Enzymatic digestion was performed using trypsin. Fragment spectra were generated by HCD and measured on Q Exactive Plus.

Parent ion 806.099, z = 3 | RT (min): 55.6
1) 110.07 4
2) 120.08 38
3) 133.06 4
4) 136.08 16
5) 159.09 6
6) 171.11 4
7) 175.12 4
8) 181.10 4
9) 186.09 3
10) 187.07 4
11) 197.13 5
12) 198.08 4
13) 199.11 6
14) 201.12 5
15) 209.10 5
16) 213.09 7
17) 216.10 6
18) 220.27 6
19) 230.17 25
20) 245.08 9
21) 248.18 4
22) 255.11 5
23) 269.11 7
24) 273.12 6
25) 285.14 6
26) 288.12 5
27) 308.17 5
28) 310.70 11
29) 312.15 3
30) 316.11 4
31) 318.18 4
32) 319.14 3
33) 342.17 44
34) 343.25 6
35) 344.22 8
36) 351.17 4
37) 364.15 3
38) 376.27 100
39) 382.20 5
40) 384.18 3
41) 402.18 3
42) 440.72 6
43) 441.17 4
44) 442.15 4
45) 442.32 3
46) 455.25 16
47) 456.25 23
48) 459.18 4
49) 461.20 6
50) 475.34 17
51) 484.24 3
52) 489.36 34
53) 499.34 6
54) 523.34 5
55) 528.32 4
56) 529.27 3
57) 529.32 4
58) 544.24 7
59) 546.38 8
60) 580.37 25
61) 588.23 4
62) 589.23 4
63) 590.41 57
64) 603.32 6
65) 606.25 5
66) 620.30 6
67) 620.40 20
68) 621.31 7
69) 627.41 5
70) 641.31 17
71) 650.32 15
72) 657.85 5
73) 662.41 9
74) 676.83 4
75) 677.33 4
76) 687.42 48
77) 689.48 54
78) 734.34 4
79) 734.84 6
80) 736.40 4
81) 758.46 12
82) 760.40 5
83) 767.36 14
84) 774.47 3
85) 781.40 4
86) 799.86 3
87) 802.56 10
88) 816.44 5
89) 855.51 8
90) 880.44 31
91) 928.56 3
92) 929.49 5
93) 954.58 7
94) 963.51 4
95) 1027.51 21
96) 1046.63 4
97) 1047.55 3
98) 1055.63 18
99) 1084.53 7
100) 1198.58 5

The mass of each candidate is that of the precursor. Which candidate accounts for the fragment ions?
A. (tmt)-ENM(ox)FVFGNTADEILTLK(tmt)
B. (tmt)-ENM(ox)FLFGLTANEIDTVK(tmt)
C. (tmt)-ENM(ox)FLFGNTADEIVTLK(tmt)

Choose C, (tmt)-ENM(ox)FLFGNTADEIVTLK(tmt). A count of matched b and y ions gives 5 for A, 7 for B and 12 for C.

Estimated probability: 99%
Peak annotations:
| m/z | ion |
|---|---|
| 376.27 | y1 |
| 489.36 | y2 |
| 590.41 | y3 |
| 689.48 | y4 |
| 802.56 | y5 |
| 1046.63 | y7 |
| 620.30 | b3 |
| 767.36 | b4 |
| 880.44 | b5 |
| 1027.51 | b6 |
| 1084.53 | b7 |
| 1198.58 | b8 |
| 963.51 | y15-H2O++ |
| 455.25 | b2-H2O |
| 816.44 | b5-CH4SO |
| 255.11 | internal-GNT-H2O |
| 273.12 | internal-GNT |
| 288.12 | internal-TAD |
| 316.11 | internal-ADE |
| 318.18 | internal-LFG |
| 319.14 | internal-FGN |
| 120.08 | imm. F |
| 230.17 | whole tag |
Looks chimeric with: (tmt)-LVGQLDVTPTFDTIPDVK(tmt), 3+, precursor 806.13. Ions: b2 442.32, y2 475.34, b3 499.34, b4 627.41, y4 687.42, b6 855.51, b7 954.58, b8 1055.63